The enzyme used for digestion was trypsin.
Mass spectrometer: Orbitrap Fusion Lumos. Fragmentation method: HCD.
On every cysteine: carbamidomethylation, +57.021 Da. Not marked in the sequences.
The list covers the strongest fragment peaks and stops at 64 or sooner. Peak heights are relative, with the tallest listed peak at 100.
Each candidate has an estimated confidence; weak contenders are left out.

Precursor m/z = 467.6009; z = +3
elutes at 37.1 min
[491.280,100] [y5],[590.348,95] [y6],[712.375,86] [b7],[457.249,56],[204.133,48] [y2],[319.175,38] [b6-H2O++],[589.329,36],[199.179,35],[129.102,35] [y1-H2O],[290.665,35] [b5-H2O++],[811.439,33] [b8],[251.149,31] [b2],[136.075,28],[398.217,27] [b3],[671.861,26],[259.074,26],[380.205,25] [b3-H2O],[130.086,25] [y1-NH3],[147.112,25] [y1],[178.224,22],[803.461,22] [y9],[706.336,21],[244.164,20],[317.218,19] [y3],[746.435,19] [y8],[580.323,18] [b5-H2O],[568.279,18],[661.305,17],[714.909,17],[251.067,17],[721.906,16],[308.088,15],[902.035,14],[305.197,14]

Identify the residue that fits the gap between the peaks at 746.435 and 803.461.
Gap of 57.026 observed, consistent with residue mass 57.021 for glycine (G).

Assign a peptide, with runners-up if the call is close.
{"HLFVTGGVVSSLGK": "secure"}

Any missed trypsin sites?
None were missed.